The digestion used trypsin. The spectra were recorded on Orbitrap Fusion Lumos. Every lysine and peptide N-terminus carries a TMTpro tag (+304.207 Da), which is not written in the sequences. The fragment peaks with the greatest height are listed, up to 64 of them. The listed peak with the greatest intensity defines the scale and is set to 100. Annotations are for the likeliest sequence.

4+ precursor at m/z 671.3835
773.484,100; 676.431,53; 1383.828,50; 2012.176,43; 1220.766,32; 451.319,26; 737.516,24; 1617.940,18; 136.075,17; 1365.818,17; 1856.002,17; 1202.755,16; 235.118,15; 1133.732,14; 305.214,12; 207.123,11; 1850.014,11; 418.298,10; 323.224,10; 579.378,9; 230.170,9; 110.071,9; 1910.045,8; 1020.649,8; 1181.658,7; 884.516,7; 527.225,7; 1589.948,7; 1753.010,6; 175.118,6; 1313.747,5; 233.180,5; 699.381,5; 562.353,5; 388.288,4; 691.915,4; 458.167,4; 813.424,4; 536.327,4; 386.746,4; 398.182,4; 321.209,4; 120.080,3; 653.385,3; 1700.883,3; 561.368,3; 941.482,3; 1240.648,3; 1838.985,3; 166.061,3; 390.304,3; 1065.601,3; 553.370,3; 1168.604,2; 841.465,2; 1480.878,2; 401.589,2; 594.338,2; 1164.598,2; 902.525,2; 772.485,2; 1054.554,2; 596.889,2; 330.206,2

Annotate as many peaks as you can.
451.319,y1
579.378,y2
676.431,y3
773.484,y4
902.525,y5
737.516,b1
1020.649,b3
1133.732,b4
1220.766,b5
1383.828,b6
1480.878,b7
1617.940,b8
594.338,b9 3+
1910.045,b10
561.368,y2-H2O
562.353,y2-NH3
330.206,y3-NH3 2+
884.516,y5-H2O
1202.755,b5-H2O
1365.818,b6-H2O
1589.948,a8
207.123,PH-CO internal
235.118,PH internal
398.182,YPH internal
527.225,PHYE internal
110.071,Imm-H
136.075,Imm-Y
305.214,tag ion

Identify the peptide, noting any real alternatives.
- KPWLSYPHYEPPQK | confident

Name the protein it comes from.
Prenylcysteine oxidase 1 (Pcyox1, Q9CQF9), residues 431 to 444.

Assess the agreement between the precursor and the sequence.
The error is -3.8 ppm relative to the theoretical m/z of 671.3861.